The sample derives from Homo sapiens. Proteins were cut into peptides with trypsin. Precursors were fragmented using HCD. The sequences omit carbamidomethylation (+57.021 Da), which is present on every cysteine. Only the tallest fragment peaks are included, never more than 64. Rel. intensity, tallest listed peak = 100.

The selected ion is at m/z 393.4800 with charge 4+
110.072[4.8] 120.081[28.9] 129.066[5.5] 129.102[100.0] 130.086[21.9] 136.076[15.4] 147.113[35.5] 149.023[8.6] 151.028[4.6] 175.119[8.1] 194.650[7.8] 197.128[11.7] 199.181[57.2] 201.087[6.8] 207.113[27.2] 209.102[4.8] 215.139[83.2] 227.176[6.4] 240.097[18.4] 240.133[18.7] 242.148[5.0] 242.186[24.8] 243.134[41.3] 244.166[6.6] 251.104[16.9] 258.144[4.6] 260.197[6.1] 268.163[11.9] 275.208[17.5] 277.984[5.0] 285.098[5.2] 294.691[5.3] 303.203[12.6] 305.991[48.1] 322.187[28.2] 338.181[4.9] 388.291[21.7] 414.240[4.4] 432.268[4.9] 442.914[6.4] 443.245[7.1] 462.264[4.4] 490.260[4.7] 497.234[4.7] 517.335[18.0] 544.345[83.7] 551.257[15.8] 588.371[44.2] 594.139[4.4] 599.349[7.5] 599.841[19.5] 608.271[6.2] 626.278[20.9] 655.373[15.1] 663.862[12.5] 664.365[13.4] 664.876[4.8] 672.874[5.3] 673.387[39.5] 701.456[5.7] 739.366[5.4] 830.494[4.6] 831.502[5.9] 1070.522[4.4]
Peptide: IIEQEKEIAELKK [0.99]
Mods: none
Mass error: -4.4 ppm
Backbone bonds with an ion: 8 of 12
Source protein: Eukaryotic translation initiation factor 2-alpha kinase 1 (EIF2AK1, Q9BQI3)
Protein positions: 597-609
Organism: Homo sapiens
Order not shown by the fragments: E3-K6
Peaks accounted for: 129.102 y1-H2O | 130.086 y1-NH3 | 147.113 y1 | 194.650 y3²⁺ | 199.181 a2 | 227.176 b2 | 275.208 y2 | 294.691 y5²⁺ | 388.291 y3 | 517.335 y4 | 588.371 y5 | 599.349 y10-H2O²⁺ | 599.841 y10-NH3²⁺ | 663.862 y11-H2O²⁺ | 664.365 y11-NH3²⁺ | 672.874 y11²⁺ | 701.456 y6 | 830.494 y7